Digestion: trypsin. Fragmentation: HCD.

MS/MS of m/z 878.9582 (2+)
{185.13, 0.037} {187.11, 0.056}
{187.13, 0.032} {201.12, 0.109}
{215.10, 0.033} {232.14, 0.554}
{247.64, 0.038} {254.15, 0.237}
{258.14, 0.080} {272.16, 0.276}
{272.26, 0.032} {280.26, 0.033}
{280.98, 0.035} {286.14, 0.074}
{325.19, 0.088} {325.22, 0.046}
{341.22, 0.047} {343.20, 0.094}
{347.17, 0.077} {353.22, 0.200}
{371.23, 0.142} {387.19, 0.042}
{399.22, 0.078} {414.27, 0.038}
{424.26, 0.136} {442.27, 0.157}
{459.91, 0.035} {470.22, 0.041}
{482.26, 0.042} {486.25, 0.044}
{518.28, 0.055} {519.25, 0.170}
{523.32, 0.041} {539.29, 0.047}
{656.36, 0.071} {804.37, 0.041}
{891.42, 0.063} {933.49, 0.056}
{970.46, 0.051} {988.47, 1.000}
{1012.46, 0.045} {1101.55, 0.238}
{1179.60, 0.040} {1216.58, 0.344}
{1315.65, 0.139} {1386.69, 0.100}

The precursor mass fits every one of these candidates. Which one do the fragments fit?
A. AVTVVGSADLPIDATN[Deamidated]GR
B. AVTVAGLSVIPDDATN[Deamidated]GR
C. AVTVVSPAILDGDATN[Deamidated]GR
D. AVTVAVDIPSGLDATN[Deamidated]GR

Answer: D

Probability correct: 99%
What each peak is: 187.11 [internal-VD-28] | 201.12 [internal-VT] | 215.10 [internal-VD] | 232.14 [y(2)] | 254.15 [b(3)-18] | 258.14 [internal-SGL] | 272.16 [b(3)] | 286.14 [internal-AVD] | 347.17 [y(3)] | 353.22 [b(4)-18] | 371.23 [b(4)] | 399.22 [internal-AVDI] | 414.27 [a(5)] | 424.26 [b(5)-18] | 442.27 [b(5)] | 470.22 [internal-PSGLD] | 519.25 [y(5)] | 523.32 [b(6)-18] | 656.36 [b(7)] | 891.42 [y(9)] | 970.46 [y(10)-18] | 988.47 [y(10)] | 1101.55 [y(11)] | 1216.58 [y(12)] | 1315.65 [y(13)] | 1386.69 [y(14)]